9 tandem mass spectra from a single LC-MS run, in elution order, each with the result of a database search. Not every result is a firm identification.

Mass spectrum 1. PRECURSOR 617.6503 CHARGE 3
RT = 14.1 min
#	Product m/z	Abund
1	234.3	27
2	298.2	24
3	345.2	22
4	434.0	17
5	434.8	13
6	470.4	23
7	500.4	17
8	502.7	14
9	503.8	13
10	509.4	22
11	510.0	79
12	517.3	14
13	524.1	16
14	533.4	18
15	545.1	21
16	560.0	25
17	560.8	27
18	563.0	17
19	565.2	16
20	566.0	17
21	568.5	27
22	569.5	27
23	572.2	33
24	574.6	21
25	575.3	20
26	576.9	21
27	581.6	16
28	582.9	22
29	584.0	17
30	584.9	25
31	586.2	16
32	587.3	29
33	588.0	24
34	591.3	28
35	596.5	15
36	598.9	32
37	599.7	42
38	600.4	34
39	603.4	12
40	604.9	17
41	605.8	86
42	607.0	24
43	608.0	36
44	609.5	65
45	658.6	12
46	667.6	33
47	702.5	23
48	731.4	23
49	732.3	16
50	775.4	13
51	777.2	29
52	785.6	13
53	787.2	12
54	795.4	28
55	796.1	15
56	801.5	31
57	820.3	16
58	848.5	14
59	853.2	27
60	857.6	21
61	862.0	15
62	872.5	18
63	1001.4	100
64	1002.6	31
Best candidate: HC[+57.0215]VKGVTEAHVDQKNK selected as M+1 (0.95)
Modifications: carbamidomethylation on C2; Elemental formula: C77H128N26O25S; Explained intensity: 11%
Peak assignments:
  298.2 b2
  470.4 y8(2+)
  517.3 y4
  667.6 b12(2+)
  731.4 y6 or b13(2+)
  777.2 y14(2+)
  795.4 b14(2+)

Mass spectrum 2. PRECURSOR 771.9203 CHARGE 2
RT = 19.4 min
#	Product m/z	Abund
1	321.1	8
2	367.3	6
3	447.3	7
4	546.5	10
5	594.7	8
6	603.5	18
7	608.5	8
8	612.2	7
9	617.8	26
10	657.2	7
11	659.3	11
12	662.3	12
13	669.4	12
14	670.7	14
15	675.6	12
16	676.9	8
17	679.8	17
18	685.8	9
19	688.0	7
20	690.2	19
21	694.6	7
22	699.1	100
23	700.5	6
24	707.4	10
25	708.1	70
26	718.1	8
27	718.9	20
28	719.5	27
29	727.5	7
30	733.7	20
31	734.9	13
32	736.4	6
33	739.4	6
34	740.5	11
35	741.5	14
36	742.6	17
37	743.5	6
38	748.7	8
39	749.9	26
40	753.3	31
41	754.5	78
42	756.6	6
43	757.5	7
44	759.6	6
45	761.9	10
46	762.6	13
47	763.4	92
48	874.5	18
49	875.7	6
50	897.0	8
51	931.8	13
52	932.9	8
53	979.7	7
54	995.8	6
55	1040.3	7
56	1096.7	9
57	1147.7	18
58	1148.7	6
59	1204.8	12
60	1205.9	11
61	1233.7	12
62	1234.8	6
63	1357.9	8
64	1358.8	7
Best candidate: KPISAD[+57.0215]AKEVHYK (0.40) or KPISADAK[+57.0215]EVHYK (0.05) or anything else (0.55)
These differ only in where the modification sits.
Peak assignments, assuming the first:
  321.1 b3-H2O
  447.3 y3
  546.5 y4
  669.4 b6
  675.6 y5
  699.1 b12(2+) or y12-H2O(2+)
  708.1 y12(2+)
  740.5 b7
  763.4 prec-H2O(2+)
  874.5 y7
  979.7 b9-H2O
  1096.7 b10
  1204.8 y10
  1205.9 y10 iso1
  1233.7 b11
  1234.8 b11 iso1

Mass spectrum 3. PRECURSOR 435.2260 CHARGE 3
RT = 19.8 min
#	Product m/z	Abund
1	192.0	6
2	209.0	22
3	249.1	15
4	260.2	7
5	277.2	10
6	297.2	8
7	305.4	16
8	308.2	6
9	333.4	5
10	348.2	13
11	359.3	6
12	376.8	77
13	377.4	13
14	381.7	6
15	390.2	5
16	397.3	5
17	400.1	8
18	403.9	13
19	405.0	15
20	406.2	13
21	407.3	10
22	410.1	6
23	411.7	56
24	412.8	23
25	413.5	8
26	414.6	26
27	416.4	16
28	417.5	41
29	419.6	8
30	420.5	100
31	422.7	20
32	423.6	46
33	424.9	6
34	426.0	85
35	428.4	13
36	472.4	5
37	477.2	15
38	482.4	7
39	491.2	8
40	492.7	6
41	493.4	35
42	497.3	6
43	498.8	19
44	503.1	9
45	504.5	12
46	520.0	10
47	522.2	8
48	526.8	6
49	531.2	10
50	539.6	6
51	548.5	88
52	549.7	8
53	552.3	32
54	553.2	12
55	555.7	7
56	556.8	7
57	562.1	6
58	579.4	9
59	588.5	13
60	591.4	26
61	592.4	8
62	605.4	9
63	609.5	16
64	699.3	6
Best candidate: AHVDEFK[+57.0215]SVSK (0.50) or AHVDEFKSVSK[+57.0215] (0.05) or anything else (0.45)
These differ only in where the modification sits.
Peak assignments, assuming the first:
  209.0 b2
  308.2 b3
  333.4 y3
  376.8 y6(2+)
  411.7 y10(3+)
  420.5 y4
  498.8 y8(2+)
  548.5 y9(2+)
  552.3 b5
  553.2 b5 iso1
  579.4 b10(2+)
  605.4 y5
  699.3 b6

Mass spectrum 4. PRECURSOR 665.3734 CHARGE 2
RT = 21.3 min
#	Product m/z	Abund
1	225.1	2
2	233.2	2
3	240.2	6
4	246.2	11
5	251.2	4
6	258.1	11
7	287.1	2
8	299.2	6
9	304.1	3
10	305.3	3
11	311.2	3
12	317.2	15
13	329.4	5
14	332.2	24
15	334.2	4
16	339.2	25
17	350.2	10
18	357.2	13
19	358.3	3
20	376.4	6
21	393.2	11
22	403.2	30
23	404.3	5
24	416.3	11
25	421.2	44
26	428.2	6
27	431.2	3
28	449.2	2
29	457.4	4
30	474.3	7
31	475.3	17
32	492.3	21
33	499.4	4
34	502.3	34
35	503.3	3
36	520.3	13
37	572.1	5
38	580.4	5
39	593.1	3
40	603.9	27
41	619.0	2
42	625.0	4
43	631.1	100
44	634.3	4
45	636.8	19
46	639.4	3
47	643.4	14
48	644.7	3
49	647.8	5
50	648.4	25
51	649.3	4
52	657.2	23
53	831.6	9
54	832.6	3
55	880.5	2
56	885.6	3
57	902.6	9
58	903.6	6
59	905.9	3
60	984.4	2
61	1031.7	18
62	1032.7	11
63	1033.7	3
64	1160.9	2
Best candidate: [+57.0215]-IQEAGTEVVKAK (0.40) or anything else (0.60)
Peak assignments:
  299.2 b2
  416.3 y8(2+)
  499.4 b4
  580.4 y11(2+)
  639.4 b6-H2O
  831.6 y8
  832.6 y8 iso1
  902.6 y9
  903.6 y9 iso1
  984.4 b9
  1031.7 y10
  1032.7 y10 iso1

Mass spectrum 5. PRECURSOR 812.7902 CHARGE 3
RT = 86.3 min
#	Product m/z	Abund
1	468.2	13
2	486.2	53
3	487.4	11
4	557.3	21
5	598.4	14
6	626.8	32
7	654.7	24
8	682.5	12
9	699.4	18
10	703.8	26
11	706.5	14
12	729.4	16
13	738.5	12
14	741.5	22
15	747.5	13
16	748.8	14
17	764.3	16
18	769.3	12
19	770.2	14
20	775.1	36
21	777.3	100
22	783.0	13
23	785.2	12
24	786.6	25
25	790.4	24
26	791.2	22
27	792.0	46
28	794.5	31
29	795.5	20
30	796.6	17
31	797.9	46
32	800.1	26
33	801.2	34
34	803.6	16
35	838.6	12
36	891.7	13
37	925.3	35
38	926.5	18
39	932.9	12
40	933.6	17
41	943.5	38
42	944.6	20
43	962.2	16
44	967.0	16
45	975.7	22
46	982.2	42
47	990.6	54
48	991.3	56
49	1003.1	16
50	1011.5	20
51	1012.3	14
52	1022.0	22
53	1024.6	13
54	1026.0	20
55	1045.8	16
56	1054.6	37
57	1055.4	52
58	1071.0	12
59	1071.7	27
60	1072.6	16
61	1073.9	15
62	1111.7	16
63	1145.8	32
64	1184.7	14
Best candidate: [+43.0058]-ATLKDQLIVNLLKEEQAPQNK (0.85) or anything else (0.15)
Modifications: carbamylation on the N-terminus; Elemental formula: C106H182N30O35; Explained intensity: 28%
Peak assignments:
  486.2 y4
  487.4 y4 iso1
  557.3 y5
  626.8 b11(2+)
  682.5 b6-H2O
  706.5 y12(2+)
  775.1 y20(3+)
  943.5 y8
  944.6 y8 iso1
  990.6 y17(2+)
  1024.6 b18(2+)
  1054.6 y18(2+)
  1071.7 y9
  1072.6 y9 iso1
  1145.8 b20(2+)
  1184.7 y10

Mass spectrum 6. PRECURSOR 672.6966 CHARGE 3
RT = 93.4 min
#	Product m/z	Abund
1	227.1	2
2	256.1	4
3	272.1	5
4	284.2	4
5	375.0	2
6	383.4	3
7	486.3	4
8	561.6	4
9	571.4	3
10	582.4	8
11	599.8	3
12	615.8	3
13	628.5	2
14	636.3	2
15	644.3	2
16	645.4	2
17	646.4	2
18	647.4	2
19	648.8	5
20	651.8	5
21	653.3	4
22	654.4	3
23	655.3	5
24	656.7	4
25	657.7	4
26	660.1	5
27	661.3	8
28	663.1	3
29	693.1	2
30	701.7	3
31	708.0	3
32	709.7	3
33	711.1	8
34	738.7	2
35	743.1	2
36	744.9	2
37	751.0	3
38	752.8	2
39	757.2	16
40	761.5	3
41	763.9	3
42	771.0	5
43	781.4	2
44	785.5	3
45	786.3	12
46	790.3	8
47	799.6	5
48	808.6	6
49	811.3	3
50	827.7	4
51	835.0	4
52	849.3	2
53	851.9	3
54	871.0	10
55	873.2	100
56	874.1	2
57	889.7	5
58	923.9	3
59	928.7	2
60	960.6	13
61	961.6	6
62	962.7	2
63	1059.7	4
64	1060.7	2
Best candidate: [+57.0215]-ITPFEEKMIAEAIPELK (0.40) or anything else (0.60)
Peak assignments:
  272.1 b2
  486.3 y4
  582.4 y5-NH3 or y15(3+)
  751.0 y13(2+)
  757.2 b13-H2O(2+)
  799.6 y7
  873.2 y15(2+)

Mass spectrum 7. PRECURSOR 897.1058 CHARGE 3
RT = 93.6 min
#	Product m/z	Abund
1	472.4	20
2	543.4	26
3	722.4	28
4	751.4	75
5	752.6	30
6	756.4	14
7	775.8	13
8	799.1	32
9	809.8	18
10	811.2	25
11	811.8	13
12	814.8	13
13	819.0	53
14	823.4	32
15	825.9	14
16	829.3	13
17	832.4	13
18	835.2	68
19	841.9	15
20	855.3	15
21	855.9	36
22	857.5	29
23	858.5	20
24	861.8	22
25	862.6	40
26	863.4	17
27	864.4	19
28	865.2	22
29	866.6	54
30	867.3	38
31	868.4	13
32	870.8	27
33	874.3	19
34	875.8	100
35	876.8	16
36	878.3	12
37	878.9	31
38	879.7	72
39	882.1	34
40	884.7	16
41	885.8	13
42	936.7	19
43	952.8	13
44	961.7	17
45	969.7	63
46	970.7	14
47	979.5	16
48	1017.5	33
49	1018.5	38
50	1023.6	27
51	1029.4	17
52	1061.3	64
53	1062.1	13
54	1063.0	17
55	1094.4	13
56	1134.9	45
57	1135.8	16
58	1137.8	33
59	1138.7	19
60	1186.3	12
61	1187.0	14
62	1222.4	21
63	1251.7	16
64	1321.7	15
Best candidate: ADAYFSPIHSQLEHLLDPSSFTGR selected as M+1 (0.85) or anything else (0.15)
Modifications: none; Elemental formula: C121H178N32O38; Explained intensity: 25%
Peak assignments:
  751.4 y7
  799.1 b14(2+)
  835.2 y22(3+) or y15-H2O(2+)
  866.6 y8
  979.5 y9
  1017.5 y18(2+)
  1018.5 b18(2+)
  1061.3 y19(2+)
  1134.9 y20(2+)
  1251.7 y22(2+)

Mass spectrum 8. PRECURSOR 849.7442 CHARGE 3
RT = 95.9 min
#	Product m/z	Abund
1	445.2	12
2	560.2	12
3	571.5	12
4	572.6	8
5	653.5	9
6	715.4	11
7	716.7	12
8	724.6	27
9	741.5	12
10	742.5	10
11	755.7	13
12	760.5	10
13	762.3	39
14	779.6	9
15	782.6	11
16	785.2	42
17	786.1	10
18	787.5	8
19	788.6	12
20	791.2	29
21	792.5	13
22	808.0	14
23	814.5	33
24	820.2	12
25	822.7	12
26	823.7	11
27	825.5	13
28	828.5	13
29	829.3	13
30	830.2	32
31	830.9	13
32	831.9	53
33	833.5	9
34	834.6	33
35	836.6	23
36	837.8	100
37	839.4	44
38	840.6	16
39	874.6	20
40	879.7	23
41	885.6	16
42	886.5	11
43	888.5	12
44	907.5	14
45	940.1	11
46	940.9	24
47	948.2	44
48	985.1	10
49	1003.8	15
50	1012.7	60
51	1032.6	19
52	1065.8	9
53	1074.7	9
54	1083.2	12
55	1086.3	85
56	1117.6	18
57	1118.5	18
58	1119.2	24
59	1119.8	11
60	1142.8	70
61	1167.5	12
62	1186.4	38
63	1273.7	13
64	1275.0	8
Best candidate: [+57.0215]-MDLTAKELTEEKETAFEFLSSA (0.25) or MDLTAKELTEEK[+57.0215]ETAFEFLSSA (0.15) or MDLTAKELTEE[+57.0215]KETAFEFLSSA (0.05) or MDLTAKELTE[+57.0215]EKETAFEFLSSA (0.05) or anything else (0.50)
These differ only in where the modification sits.
Peak assignments, assuming the first:
  653.5 y6
  762.3 b19(3+)
  788.6 b13(2+)
  839.4 b14(2+)
  874.6 b15(2+)
  948.2 b16(2+)
  1012.7 b17(2+)
  1086.3 b18(2+)
  1142.8 b19(2+)
  1186.4 b20(2+)

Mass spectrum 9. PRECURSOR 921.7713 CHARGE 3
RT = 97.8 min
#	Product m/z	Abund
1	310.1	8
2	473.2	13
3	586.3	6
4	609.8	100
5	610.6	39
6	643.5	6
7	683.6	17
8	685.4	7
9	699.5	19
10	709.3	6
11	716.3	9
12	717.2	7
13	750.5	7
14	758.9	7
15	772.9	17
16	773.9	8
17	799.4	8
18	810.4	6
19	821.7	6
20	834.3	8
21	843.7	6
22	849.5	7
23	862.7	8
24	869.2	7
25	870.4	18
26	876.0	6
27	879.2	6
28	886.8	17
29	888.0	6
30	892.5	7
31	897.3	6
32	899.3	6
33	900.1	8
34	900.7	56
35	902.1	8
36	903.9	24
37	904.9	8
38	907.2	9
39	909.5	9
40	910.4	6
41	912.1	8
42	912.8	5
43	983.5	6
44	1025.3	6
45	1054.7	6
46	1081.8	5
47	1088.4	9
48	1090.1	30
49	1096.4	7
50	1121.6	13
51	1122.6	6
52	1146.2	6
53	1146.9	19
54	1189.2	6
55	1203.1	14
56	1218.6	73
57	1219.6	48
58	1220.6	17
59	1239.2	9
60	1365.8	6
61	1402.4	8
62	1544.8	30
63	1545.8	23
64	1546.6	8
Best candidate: FSKEEIDQMFAAFPPDVTGNLDYK selected as M+1 (0.80) or FSKEEIDQ[+0.9840]MFAAFPPDVTGNLDYK (0.10) or anything else (0.10)
Peak assignments, assuming the first:
  310.1 y2
  609.8 y11(2+)
  683.6 y12(2+)
  699.5 b12(2+)
  709.3 y6
  716.3 b6-H2O
  772.9 b13(2+)
  810.4 y7
  821.7 b14(2+)
  843.7 y22(3+)
  849.5 b7
  892.5 y8-NH3
  909.5 y8
  910.4 y8 iso1
  1121.6 y10
  1122.6 y10 iso1
  1218.6 y11
  1219.6 y11 iso1
  1365.8 y12
  1544.8 b13
  1545.8 b13 iso1

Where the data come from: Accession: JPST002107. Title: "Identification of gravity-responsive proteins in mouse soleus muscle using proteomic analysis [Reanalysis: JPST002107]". Sample from Mus musculus. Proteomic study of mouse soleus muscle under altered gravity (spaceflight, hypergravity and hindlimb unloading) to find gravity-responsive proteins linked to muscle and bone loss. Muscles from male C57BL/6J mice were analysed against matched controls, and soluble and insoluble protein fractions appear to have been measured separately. Digestion protease: trypsin. Peptides were fragmented with CID and the spectra were recorded on LTQ Orbitrap Elite. MS2 resolution: low (0.5 m/z tolerance).